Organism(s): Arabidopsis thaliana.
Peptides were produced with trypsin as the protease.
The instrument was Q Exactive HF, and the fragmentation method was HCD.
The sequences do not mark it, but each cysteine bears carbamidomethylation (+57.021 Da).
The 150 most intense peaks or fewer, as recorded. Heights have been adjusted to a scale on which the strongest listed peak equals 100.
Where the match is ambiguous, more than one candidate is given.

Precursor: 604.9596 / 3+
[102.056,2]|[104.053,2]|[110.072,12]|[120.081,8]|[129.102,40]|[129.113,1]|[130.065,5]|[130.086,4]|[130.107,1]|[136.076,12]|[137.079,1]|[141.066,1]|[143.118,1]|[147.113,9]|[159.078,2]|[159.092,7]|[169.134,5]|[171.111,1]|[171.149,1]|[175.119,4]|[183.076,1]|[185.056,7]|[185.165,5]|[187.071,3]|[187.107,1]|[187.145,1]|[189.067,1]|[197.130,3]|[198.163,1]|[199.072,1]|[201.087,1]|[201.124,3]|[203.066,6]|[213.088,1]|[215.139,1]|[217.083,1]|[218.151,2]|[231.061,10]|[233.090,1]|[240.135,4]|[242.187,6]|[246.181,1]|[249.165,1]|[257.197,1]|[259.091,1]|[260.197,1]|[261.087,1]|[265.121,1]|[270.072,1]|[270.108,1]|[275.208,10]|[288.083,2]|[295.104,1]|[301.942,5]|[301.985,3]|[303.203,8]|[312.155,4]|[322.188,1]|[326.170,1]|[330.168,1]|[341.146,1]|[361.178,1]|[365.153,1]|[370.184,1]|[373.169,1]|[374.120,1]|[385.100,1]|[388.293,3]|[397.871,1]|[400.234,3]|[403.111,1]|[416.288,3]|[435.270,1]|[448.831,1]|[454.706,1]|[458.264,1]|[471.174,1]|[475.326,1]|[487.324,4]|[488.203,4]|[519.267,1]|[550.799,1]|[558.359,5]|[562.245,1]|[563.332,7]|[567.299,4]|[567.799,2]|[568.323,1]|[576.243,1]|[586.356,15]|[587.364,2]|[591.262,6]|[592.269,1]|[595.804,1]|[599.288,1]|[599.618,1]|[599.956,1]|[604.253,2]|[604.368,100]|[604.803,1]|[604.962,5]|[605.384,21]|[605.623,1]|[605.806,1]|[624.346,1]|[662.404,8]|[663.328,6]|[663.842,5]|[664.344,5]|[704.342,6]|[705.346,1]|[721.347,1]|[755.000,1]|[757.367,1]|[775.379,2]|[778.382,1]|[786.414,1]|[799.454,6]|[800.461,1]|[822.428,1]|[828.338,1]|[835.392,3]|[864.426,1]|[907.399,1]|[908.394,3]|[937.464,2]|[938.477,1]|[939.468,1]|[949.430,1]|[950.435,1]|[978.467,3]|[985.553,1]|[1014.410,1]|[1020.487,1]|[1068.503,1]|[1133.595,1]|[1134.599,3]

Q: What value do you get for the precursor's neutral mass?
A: Neutral mass = 3 × (m/z − 1.00728) = 1811.857 Da.

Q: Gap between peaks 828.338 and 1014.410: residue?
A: The step is 186.072; tryptophan (W) has residue mass 186.079 and matches it.

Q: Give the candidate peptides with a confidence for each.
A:
1) KEDDPENWHVQIFR (0.99)

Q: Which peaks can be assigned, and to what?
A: 102.06 [Imm-E] | 110.07 [Imm-H] | 120.08 [Imm-F] | 129.11 [Imm-R] | 159.09 [Imm-W] | 175.12 [y1] | 240.14 [b2-18] | 322.19 [y2] | 341.15 [PEN internal] | 373.17 [b3] | 400.23 [y6^2] | 435.27 [y3] | 471.17 [b4-17] | 488.20 [b4] | 563.33 [y4] | 576.24 [b9^2] | 599.29 [p-17^3] | 599.62 [p-17^3 isotope] | 599.96 [p-17^3 2nd isotope] | 604.96 [p^3] | 662.40 [y5] | 663.33 [y10^2] | 778.38 [y12^2] | 799.45 [y6] | 800.46 [y6 isotope] | 828.34 [b7] | 985.55 [y7] | 1014.41 [b8]

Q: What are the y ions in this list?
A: y1, y2, y3, y4, y5, y6, y7, y10 and y12.

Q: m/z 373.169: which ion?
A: m/z 373.169 is assigned as b3, that is, the first 3 residues (KED), charge 1+.

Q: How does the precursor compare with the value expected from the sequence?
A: The calculated value is m/z 604.9603, and the resulting error is -1.2 ppm.

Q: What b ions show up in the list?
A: b3, b4, b7, b8 and b9.